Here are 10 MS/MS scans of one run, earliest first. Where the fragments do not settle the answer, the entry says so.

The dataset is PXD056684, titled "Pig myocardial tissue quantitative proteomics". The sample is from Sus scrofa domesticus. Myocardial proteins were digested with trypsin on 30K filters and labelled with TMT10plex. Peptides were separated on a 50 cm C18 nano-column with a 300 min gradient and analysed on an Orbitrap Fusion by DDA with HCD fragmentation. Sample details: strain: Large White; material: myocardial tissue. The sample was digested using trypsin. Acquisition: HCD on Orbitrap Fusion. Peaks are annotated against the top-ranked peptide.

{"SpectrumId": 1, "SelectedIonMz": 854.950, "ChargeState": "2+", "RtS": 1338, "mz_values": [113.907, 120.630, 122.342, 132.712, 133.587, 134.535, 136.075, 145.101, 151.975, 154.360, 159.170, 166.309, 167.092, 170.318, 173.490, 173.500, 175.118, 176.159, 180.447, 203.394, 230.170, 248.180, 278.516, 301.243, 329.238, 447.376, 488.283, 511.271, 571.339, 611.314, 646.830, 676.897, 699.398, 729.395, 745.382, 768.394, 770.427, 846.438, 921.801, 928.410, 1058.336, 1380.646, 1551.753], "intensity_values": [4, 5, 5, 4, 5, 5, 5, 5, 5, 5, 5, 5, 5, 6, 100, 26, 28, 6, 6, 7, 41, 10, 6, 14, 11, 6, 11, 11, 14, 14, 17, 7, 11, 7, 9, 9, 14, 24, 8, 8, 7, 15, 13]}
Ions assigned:
- 175.118: y1
- 488.283: y4
- 745.382: y7
- 329.238: b1
- 571.339: b4
- 699.398: b6
- 511.271: b9++
- 611.314: b11++
- 646.830: b12++
- 301.243: a1
- 846.438: parent-NH3++
- 230.170: whole tag
Best hit: (tmt)-VGGQAGAH(cam)GAEALER (75%)

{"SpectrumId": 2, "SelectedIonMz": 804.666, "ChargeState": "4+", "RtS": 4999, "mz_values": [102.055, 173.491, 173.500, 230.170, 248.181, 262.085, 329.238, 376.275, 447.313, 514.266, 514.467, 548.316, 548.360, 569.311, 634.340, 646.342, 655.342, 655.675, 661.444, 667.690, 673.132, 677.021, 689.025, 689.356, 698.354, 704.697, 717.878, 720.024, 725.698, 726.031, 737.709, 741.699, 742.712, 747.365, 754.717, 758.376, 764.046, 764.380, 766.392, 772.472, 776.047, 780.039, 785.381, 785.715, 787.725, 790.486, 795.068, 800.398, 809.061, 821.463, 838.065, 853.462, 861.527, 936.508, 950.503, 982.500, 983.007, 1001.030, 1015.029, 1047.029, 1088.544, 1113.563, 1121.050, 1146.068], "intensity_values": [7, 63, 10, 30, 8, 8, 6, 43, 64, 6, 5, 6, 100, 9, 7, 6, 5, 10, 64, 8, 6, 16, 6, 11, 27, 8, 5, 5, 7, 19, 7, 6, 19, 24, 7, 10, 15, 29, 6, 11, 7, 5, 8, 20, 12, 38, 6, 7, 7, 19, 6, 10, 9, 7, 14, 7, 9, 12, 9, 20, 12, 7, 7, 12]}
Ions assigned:
- 376.275: y1
- 447.313: y2
- 548.360: y3
- 661.444: y4
- 790.486: y5
- 861.527: y6
- 329.238: b1
- 772.472: y5-H2O
- 634.340: internal-K(tmt)EM(ox)
- 102.055: imm E
- 230.170: whole tag
Best hit: (tmt)-VK(tmt)EM(ox)TERLEEEEEMN(deam)AELTAK(tmt) selected as M+2 (75%); alternatively (tmt)-VK(tmt)EM(ox)TERLEEEEEMNAELTAK(tmt) selected as M+3 (10%); alternatively (tmt)-VK(tmt)EMTERLEEEEEM(ox)NAELTAK(tmt) selected as M+3 (5%)

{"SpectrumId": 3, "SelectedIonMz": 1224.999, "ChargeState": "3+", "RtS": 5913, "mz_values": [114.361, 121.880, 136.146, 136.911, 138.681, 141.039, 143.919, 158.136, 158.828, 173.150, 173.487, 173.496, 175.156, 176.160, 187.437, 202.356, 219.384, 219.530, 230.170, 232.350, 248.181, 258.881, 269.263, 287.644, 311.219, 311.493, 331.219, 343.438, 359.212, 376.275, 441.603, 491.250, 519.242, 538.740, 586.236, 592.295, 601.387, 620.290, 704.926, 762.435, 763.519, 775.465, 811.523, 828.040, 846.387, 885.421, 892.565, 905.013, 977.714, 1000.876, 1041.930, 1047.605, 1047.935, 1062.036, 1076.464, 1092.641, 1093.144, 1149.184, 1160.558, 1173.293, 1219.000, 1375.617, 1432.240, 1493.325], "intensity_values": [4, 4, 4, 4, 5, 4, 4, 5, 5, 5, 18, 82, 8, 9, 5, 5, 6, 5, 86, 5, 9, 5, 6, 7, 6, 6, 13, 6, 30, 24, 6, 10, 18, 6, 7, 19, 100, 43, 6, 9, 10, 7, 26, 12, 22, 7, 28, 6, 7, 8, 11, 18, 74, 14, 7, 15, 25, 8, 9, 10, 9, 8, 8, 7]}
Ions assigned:
- 376.275: y1
- 601.387: y4
- 811.523: y6
- 763.519: y8++
- 828.040: y9++
- 892.565: y10++
- 1092.641: y14++
- 1149.184: y15++
- 359.212: b1
- 519.242: b2
- 620.290: b3
- 846.387: b5
- 1076.464: b7
- 1375.617: b10
- 331.219: a1
- 491.250: a2
- 592.295: a3
- 1219.000: parent-NH3+++
- 586.236: internal-PETEE
- 230.170: whole tag
- 1093.144: y14++ iso1
Best hit: (tmt)-EC(cam)TPETEEAVLPTSDEEK(tmt)K(tmt)PIPGAK(tmt) selected as M+1 (99%)
Formula: C149[13C]16H271N33[15N]4O53S
Monoisotopic mass: 3670.9787 Da
Share of listed intensity explained: 54%
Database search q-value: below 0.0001
Order not shown by the fragments: P4-E5, T6-E7, E8-V10, P12-D15, P20-I21, P22-A24

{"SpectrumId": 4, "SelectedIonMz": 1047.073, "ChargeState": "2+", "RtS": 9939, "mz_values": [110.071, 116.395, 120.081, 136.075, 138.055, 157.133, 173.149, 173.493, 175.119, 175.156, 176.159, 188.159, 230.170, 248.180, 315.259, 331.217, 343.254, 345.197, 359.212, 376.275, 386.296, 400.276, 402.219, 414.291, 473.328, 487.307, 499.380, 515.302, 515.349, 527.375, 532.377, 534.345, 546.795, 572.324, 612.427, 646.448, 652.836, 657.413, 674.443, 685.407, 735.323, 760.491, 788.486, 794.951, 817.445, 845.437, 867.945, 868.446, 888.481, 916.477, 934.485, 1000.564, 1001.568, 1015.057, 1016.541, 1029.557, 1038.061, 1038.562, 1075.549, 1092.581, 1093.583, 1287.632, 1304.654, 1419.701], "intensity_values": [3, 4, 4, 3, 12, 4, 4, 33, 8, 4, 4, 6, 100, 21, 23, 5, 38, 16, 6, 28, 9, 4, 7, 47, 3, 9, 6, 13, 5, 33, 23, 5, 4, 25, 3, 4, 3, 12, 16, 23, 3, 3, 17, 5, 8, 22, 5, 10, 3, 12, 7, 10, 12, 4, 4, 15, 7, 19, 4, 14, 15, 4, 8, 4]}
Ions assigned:
- 376.275: y1
- 532.377: y2
- 1092.581: y6
- 546.795: y6++
- 1304.654: y8
- 652.836: y8++
- 343.254: b1
- 414.291: b2
- 527.375: b3
- 674.443: b4
- 788.486: b5
- 1000.564: b7
- 515.349: y2-NH3
- 1075.549: y6-NH3
- 1287.632: y8-NH3
- 315.259: a1
- 386.296: a2
- 499.380: a3
- 646.448: a4
- 760.491: a5
- 1038.061: parent-NH3++
- 120.081: imm F
- 230.170: whole tag
- 1001.568: b7 iso1
- 1038.562: parent-NH3++ iso1
- 1093.583: y6 iso1
Best hit: (tmt)-LALFNPDVC(cam)WDRK(tmt) selected as M+1 (99%)
Formula: C90[13C]8H152N22[15N]2O24S
Monoisotopic mass: 2091.1341 Da
Share of listed intensity explained: 57%
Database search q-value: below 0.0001
Order not shown by the fragments: P6-D7, V8-D11

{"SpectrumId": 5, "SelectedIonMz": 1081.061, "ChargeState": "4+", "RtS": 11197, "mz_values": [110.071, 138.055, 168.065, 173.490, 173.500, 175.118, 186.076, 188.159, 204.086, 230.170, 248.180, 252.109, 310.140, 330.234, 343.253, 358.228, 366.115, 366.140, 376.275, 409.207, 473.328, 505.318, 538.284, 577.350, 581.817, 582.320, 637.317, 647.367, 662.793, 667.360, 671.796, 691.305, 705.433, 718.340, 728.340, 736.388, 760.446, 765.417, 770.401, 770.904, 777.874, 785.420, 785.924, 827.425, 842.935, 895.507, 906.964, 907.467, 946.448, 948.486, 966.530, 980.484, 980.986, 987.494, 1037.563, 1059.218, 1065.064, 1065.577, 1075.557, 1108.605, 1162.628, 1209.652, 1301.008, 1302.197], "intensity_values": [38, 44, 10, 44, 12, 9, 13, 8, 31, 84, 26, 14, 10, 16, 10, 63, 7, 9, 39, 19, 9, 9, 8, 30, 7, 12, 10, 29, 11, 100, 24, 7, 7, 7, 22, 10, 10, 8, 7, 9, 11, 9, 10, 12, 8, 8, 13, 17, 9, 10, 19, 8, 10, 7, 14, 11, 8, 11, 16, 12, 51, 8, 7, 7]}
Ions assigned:
- 376.275: y1
- 577.350: y4
- 1065.577: y8
- 1162.628: y9
- 581.817: y9++
- 760.446: y10++
- 358.228: b1
- 667.360: b4
- 1075.557: b8
- 770.401: b12++
- 827.425: b13++
- 330.234: a1
- 310.140: internal-PPD
- 409.207: internal-DPPV
- 637.317: internal-PPVDVE
- 110.071: imm H
- 230.170: whole tag
- 582.320: y9++ iso1
- 770.904: b12++ iso1
Best hit: (tmt)-QPPDPPVDVEVHNPTAEAM(ox)TIMWK(tmt)PPLYDGGSK(tmt) selected as M+1 (40%); alternatively (tmt)-QPPDPPVDVEVHNPTAEAMTIM(ox)WK(tmt)PPLYDGGSK(tmt) selected as M+1 (35%); alternatively (tmt)-QPPDPPVDVEVHNP(ox)TAEAMTIMWK(tmt)PPLYDGGSK(tmt) selected as M+1 (5%)
Same sequence; the site is what is uncertain.

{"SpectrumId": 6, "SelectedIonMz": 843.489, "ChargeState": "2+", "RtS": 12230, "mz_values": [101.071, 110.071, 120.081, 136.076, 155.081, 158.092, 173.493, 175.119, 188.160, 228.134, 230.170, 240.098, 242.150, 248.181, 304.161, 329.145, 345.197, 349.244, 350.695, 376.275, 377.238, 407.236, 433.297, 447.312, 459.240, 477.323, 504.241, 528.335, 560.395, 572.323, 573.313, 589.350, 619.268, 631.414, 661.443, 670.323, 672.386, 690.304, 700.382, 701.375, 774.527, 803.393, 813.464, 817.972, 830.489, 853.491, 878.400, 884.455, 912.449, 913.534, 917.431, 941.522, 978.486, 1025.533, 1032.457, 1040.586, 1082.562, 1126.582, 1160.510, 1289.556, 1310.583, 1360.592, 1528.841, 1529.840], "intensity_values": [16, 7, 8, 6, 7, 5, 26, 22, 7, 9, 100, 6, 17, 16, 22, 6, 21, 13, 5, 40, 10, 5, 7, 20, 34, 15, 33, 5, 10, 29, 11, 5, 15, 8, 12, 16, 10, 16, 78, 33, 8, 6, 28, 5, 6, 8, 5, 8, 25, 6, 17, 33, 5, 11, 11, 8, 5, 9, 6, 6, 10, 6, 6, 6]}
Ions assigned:
- 376.275: y1
- 447.312: y2
- 560.395: y3
- 661.443: y4
- 774.527: y5
- 345.197: b1
- 670.323: b4
- 912.449: b6
- 1025.533: b7
- 1126.582: b8
- 884.455: a6
- 230.170: whole tag
Best hit: (tmt)-DIDD(-h2o)LELTLAK(tmt) (80%); alternatively (tmt)-DID(-h2o)DLELTLAK(tmt) (5%)
Same sequence; the site is what is uncertain.

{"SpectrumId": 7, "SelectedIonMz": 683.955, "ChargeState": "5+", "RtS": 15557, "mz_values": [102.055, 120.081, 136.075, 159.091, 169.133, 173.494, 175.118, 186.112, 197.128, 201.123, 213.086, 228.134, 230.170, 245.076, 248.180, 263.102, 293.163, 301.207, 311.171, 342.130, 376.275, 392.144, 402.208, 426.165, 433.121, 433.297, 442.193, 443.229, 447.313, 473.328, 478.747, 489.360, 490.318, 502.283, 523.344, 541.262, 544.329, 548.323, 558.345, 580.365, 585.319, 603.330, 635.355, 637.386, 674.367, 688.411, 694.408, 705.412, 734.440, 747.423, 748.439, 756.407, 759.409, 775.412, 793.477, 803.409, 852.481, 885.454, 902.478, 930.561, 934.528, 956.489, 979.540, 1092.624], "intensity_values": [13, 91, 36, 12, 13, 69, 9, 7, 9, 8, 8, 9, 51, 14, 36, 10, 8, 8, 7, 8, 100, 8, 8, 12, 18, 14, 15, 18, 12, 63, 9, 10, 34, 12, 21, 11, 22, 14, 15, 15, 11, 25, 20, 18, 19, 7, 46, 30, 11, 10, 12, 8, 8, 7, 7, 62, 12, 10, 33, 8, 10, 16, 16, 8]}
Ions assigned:
- 376.275: y1
- 523.344: y2
- 580.365: y3
- 637.386: y4
- 694.408: y5
- 793.477: y6
- 979.540: y8
- 1092.624: y9
- 301.207: b1
- 502.283: b3
- 603.330: b4
- 674.367: b5
- 803.409: b6
- 902.478: b7
- 759.409: y13-H2O++
- 585.319: b4-H2O
- 885.454: b7-NH3
- 775.412: a6
- 169.133: internal-VP-CO
- 197.128: internal-VP
- 228.134: internal-VQ
- 245.076: internal-DE
- 263.102: internal-FD
- 392.144: internal-FDE
- 426.165: internal-YFD
- 442.193: internal-PTEN
- 541.262: internal-PTENV
- 102.055: imm E
- 120.081: imm F
- 136.075: imm Y
- 230.170: whole tag
Best hit: (tmt)-ASNTAEVYFDEVQVPTENVLGEVGGGFK(tmt) selected as M+1 (98%)
Formula: C147[13C]8H238N34[15N]2O50
Monoisotopic mass: 3413.7397 Da
Share of listed intensity explained: 56%
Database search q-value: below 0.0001
Order not shown by the fragments: S2-N3, Y8-V19, G21-E22

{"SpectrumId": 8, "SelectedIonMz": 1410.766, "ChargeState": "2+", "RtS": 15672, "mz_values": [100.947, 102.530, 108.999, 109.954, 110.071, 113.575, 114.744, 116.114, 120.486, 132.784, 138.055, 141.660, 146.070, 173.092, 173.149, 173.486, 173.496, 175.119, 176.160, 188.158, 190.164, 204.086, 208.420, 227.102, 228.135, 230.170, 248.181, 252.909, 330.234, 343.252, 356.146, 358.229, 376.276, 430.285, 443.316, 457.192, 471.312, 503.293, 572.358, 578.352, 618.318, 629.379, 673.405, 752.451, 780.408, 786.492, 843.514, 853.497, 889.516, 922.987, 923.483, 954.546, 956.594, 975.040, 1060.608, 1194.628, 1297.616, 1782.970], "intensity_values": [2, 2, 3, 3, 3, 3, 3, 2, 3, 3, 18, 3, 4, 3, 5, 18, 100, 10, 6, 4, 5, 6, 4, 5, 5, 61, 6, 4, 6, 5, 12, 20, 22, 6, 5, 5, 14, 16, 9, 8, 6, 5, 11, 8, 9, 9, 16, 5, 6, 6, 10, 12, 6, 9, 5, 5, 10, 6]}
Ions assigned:
- 175.119: y1
- 503.293: y4
- 618.318: y5
- 358.229: b1
- 471.312: b2
- 572.358: b3
- 673.405: b4
- 786.492: b5
- 843.514: b6
- 956.594: b7
- 330.234: a1
- 443.316: a2
- 230.170: whole tag
Best hit: (tmt)-QLTTLGIQLSPYNLSTLEDLNTR selected as M+1 (70%); alternatively (tmt)-QLTTLGIQLSPYN(deam)LSTLEDLNTR (15%); alternatively (tmt)-QLTTLGIQ(deam)LSPYNLSTLEDLNTR (5%)
A deamidated peptide is hard to tell from a heavier isotope of the unmodified one.

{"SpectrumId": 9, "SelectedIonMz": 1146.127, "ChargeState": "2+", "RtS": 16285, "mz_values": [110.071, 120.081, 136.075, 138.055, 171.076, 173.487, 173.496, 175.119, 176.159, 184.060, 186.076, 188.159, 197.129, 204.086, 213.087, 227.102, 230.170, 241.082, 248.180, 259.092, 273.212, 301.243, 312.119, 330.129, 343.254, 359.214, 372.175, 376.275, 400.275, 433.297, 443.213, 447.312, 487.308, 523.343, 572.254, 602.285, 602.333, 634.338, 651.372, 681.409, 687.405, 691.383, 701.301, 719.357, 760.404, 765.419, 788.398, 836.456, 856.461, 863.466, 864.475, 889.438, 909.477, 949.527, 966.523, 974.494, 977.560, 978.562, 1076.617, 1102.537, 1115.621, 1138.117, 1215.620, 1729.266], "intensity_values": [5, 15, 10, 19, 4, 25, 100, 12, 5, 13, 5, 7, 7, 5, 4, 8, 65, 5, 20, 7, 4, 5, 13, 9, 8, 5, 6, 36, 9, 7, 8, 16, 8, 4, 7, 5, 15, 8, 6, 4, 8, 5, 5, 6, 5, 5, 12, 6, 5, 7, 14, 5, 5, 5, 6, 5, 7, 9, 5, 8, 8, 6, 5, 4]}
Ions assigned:
- 376.275: y1
- 433.297: y2
- 651.372: y3
- 864.475: y5
- 977.560: y6
- 400.275: b2
- 487.308: b3
- 602.333: b4
- 788.398: b6
- 1102.537: b8
- 1215.620: b9
- 634.338: y3-NH3
- 836.456: y12-H2O++
- 760.404: a6
- 230.170: whole tag
- 978.562: y6 iso1
Best hit: (tmt)-GLSDGEWQLVLNVW(diox)GK(tmt) (90%)
Formula: C99[13C]8H165N23[15N]2O30
Monoisotopic mass: 2290.2363 Da
Share of listed intensity explained: 32%
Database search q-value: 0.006
Order not shown by the fragments: G1-L2, G5-E6, W7-Q8, N12-V13

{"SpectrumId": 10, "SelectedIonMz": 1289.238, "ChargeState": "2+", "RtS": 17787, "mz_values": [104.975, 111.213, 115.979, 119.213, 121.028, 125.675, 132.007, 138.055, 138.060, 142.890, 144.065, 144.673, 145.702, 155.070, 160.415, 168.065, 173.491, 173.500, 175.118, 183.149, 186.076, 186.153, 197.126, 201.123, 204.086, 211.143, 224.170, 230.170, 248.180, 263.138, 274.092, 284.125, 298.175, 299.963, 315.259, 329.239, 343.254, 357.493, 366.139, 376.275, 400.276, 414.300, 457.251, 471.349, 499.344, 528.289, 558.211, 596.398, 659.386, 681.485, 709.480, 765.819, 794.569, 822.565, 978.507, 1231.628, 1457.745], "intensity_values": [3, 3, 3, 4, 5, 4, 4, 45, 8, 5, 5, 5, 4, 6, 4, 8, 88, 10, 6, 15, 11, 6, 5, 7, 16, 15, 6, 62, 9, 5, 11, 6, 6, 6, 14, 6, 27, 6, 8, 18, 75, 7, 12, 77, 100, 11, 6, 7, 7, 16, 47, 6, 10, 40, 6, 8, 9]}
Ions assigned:
- 175.118: y1
- 457.251: y5
- 528.289: y6
- 1457.745: y15
- 343.254: b1
- 400.276: b2
- 499.344: b3
- 596.398: b4
- 709.480: b5
- 822.565: b6
- 315.259: a1
- 471.349: a3
- 681.485: a5
- 794.569: a6
- 183.149: internal-PL-CO
- 197.126: internal-VP
- 201.123: internal-LS
- 211.143: internal-PL
- 263.138: internal-VY
- 298.175: internal-PLS
- 230.170: whole tag
Best hit: (tmt)-LGVPLLPLSPEVYLGAAEAPGAGR selected as M+1 (90%)
Formula: C116[13C]4H195N28[15N]O33
Monoisotopic mass: 2575.4577 Da
Share of listed intensity explained: 61%
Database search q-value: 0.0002
Order not shown by the fragments: P7-S9, P10-E18, P20-G23